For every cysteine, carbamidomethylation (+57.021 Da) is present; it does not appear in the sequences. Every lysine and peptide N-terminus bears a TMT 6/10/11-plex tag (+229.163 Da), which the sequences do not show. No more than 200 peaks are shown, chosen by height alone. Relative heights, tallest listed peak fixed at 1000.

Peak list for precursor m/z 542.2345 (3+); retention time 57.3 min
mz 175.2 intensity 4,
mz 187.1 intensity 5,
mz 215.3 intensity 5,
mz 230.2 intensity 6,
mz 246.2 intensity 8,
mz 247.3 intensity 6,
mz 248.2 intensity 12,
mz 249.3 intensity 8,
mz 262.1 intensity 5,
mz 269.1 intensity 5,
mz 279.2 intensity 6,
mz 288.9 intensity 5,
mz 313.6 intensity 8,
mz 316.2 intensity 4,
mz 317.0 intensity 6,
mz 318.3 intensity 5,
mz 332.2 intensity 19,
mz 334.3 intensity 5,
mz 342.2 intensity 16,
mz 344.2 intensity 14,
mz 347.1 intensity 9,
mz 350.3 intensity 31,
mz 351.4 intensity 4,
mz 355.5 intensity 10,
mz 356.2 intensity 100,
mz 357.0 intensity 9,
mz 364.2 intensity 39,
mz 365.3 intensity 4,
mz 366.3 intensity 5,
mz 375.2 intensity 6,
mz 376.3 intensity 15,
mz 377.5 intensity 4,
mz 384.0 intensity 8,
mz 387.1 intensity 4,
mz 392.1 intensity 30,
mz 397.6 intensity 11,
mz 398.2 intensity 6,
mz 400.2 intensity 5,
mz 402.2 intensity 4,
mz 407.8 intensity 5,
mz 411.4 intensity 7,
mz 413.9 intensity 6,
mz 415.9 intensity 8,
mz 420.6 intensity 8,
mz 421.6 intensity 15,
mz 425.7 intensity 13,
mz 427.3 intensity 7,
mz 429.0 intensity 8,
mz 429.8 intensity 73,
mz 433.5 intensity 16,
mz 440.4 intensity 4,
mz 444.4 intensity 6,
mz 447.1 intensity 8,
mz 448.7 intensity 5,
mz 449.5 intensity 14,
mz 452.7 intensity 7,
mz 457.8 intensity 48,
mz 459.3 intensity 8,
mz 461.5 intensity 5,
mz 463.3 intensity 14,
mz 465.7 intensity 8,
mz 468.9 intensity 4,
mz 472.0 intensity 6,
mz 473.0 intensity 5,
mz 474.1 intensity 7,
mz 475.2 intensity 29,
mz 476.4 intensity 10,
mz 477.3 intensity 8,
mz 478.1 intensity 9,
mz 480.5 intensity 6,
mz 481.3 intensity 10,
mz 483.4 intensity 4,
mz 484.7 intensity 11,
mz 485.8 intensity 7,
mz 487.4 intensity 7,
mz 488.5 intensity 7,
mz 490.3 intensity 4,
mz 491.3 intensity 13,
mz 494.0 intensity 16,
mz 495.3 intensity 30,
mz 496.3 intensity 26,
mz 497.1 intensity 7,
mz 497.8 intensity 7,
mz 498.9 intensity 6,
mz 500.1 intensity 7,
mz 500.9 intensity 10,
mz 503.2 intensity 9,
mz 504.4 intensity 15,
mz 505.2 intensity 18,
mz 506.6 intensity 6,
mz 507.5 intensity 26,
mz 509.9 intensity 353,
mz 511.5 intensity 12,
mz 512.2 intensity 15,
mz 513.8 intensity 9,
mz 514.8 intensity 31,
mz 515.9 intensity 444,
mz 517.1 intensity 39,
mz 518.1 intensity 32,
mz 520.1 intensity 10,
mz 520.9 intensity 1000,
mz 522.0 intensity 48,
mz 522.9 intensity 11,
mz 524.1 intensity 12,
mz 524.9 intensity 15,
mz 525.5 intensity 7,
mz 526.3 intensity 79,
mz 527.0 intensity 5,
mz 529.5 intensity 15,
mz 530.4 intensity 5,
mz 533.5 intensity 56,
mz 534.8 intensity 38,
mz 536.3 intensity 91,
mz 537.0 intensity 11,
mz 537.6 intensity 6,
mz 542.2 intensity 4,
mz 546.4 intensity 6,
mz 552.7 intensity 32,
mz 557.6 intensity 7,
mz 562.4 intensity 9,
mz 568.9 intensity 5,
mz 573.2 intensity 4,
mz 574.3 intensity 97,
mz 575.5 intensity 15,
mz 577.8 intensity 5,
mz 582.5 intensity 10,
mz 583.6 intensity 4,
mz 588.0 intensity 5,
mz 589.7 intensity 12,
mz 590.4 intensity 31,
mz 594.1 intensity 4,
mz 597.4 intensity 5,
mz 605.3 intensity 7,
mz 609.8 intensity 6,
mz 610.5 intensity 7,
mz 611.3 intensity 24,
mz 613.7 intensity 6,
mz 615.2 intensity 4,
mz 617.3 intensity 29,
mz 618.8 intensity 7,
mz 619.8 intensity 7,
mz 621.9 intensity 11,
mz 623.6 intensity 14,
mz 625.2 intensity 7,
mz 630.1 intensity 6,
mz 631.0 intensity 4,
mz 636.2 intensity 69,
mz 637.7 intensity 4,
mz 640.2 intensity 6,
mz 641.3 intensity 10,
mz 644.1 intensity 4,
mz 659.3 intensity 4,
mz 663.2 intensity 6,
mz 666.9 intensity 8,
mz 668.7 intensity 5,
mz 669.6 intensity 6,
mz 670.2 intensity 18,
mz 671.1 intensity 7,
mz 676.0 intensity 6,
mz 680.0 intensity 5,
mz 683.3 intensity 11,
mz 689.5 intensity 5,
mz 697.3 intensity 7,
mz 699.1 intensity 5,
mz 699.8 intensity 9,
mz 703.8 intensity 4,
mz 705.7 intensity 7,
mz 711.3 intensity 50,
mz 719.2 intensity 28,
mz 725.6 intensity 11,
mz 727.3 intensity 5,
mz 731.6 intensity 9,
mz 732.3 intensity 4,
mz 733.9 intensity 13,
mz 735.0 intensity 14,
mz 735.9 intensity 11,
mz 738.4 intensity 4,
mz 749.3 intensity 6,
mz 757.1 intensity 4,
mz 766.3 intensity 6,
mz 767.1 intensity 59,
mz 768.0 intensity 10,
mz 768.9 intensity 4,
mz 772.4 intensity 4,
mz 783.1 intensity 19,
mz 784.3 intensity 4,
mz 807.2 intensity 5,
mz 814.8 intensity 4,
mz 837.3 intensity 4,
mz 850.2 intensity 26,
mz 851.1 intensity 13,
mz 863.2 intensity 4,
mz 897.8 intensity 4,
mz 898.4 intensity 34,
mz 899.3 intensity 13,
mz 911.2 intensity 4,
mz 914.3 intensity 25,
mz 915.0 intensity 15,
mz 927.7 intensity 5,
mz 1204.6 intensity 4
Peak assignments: y3+ 392.1, y4+ 520.9, y5+ 636.2, y6+ 767.1, y7+ 914.3, y7++ 457.8, y8++ 526.3, b2+ 475.2, b3+ 574.3, b4+ 711.3, b4++ 356.2, b5++ 429.8, b6++ 495.3, b7++ 552.7, b8++ 617.3, precursor-H2O+++ 536.3, b2+ 13C 476.4, y4+ 13C 522.0, b3+ 13C 575.5, y6+ 13C 768.0
Best hit: NMVHM[Oxidation]MDECGR (confidence 80%); alternatively NMVHMM[Oxidation]DECGR (confidence 15%)
Positional isomers that this scan does not fully resolve.
Taxon: Paratrimastix pyriformis
Precursor neutral mass: 1623.682 Da

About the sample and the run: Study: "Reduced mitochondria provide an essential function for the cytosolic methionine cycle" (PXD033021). Species: Paratrimastix pyriformis. Sample details: material: cells; tmt channels: differential centrifugation subcellular fractions (LOPIT). For digestion, trypsin was used. Instrument used: Orbitrap Fusion. Fragmentation used: CID. Expect fragment mass errors of up to 0.5 m/z.